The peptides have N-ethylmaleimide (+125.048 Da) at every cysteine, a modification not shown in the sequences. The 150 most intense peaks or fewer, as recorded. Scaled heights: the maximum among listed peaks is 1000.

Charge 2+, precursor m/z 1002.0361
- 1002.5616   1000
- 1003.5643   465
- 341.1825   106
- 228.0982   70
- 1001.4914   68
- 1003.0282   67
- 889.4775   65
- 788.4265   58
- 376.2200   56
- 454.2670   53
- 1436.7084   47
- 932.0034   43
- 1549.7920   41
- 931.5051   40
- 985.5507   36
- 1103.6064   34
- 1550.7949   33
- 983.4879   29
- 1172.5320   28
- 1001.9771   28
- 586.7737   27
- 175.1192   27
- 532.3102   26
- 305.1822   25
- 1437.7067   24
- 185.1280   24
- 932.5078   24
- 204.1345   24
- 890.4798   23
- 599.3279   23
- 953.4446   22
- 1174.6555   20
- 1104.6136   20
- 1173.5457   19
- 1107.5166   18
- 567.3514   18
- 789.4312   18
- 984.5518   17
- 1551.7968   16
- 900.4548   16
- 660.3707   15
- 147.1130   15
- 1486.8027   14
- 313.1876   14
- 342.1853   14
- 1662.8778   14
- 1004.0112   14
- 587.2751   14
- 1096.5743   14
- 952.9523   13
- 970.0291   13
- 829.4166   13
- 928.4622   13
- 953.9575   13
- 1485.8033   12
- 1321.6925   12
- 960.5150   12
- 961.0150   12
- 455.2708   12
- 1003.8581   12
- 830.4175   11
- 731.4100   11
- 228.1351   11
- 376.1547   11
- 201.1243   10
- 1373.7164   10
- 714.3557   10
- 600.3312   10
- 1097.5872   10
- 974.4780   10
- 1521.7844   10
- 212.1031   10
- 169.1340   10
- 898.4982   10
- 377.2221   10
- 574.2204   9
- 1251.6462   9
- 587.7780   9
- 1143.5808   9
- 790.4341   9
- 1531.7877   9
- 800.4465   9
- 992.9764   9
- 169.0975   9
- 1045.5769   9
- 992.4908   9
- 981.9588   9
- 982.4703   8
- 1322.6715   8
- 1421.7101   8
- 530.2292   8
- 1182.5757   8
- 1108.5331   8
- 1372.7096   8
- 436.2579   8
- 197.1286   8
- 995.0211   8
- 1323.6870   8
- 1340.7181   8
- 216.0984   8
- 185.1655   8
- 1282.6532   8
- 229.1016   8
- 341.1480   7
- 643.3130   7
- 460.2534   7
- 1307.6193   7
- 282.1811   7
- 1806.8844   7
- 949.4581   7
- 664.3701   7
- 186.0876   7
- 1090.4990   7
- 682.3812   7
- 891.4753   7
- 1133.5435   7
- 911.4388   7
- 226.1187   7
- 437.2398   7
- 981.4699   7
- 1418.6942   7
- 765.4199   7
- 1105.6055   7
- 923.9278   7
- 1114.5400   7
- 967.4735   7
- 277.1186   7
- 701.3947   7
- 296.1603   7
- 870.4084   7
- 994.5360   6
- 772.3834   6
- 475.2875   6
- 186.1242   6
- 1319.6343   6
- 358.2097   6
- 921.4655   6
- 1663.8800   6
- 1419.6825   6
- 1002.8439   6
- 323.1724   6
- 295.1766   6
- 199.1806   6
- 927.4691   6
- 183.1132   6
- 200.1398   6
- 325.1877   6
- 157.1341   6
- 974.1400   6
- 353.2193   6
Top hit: [Acetyl]-ANIILDM[Oxidation]ATLTGAQGVATGK
How sure: 60%
Precursor neutral mass: 2002.058 Da
Peaks accounted for: b3 = 341.1825, b2 = 228.0982, y10 = 889.4775, y9 = 788.4265, y4 = 376.2200, b4 = 454.2670, y15 = 1436.7084, y16 = 1549.7920, y12 = 1103.6064, y16 iso1 = 1550.7949, b9-H2O = 983.4879, y6 = 532.3102, y3 = 305.1822, y15 iso1 = 1437.7067, y2 = 204.1345, y10 iso1 = 890.4798, y13 = 1174.6555, y12 iso1 = 1104.6136, b5 = 567.3514, y9 iso1 = 789.4312, y11-H2O = 984.5518, y16 iso2 = 1551.7968, b8 = 900.4548, y7 = 660.3707, y1 = 147.1130, y16-CH4SO iso1 = 1486.8027, a3 = 313.1876, b3 iso1 = 342.1853, y17 = 1662.8778, b10-H2O = 1096.5743, p-CH4SO^2+ = 970.0291, b7 = 829.4166, y16-CH4SO = 1485.8033, y14 = 1321.6925, b4 iso1 = 455.2708, b7 iso1 = 830.4175, y8 = 731.4100, internal-NI = 228.1351, internal-LDM[Oxidation] = 376.1547, y15-CH4SO iso1 = 1373.7164, b10-H2O iso1 = 1097.5872, y4 iso1 = 377.2221, y9 iso2 = 790.4341, y16-H2O = 1531.7877, y15-CH4SO = 1372.7096, b4-H2O = 436.2579, b2 iso1 = 229.1016, b6-H2O = 664.3701, internal-QG = 186.0876, b6 = 682.3812, y10 iso2 = 891.4753, b4-NH3 = 437.2398, y15-H2O = 1418.6942, b7-CH4SO = 765.4199, y5 = 475.2875, y2-H2O = 186.1242, y4-H2O = 358.2097, y17 iso1 = 1663.8800, b3-H2O = 323.1724, internal-NI-CO = 200.1398

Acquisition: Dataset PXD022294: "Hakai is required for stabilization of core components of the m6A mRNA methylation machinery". Organism(s): Drosophila melanogaster. Sample conditions: strain: S2R+; material: cells; silac mix: Hakai knockdown (heavy) vs lacZ control knockdown (light), forward. Digestion of the proteins employed trypsin. Data were collected with HCD fragmentation on Q Exactive Plus.